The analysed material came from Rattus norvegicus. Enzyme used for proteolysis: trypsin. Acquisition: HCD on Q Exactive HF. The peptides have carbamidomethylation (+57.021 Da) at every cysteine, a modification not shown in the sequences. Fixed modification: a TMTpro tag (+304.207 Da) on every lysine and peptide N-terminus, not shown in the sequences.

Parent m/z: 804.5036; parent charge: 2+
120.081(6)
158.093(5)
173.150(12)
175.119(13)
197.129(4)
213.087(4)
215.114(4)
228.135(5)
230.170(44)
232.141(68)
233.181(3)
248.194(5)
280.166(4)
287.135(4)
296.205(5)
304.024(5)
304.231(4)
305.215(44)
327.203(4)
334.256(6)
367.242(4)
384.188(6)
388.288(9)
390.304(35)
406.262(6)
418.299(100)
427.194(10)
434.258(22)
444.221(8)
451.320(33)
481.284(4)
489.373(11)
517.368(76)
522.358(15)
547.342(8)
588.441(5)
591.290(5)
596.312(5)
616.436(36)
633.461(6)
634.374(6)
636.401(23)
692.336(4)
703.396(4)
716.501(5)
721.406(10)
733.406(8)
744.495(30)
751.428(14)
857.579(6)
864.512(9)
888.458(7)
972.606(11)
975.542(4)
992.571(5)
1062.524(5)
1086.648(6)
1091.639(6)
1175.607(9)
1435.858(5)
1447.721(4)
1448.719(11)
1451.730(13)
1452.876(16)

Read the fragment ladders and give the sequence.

The precursor, m/z 804.5036 with charge state 2+, has neutral mass 1606.993 Da.

y ions: C-terminus first, starting mass water plus a proton (19.018):
y1 451.320: +432.302 = K(+304.21)
y2 522.358: +71.038 = A
y3 636.401: +114.043 = N
y4 751.428: +115.027 = D
y5 864.512: +113.084 = L/I
y6 992.571: +128.059 = Q
y7 1091.639: +99.068 = V
Final y -> MH+: 516.36 = a gap that may be L/I + V, after taking off the terminal +304.21 (this step gives no order)

The b-ion series, read from the N-terminus, with a start of 1.007 (one proton):
b1 418.299: +417.292 = L/I with the terminal +304.21
b2 517.368: +99.069 = V
b3 616.436: +99.068 = V
b4 744.495: +128.059 = Q
b5 857.579: +113.084 = L/I
b6 972.606: +115.027 = D
b7 1086.648: +114.042 = N
(MH+ - H2O) less the final b ion: 503.34 = a gap that may be A + K(+304.21) (this step gives no order)

Matched peptide: LVVQIDNAK. Calculated mass: 1606.990 Da. These steps cannot tell L from I.

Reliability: 99%
Peak identities: [(228.14, "int(VQ)"), (305.22, "tag ion"), (327.20, "int(VVQ)"), (390.30, "a1"), (418.30, "b1"), (451.32, "y1"), (489.37, "a2"), (517.37, "b2"), (522.36, "y2"), (588.44, "a3"), (616.44, "b3"), (636.40, "y3"), (716.50, "a4"), (744.50, "b4"), (751.43, "y4"), (857.58, "b5"), (864.51, "y5"), (972.61, "b6"), (975.54, "y6-NH3"), (992.57, "y6"), (1086.65, "b7"), (1091.64, "y7")]
Apparently also in the isolation window: ELSSPVTFPDGR, charge 2, m/z 804.93; its peaks: y1 175.12, y2 232.14, y4 444.22, b2 547.34, y5 591.29, b3 634.37, y6 692.34, b4 721.41, y8 888.46, y10 1062.52, y11 1175.61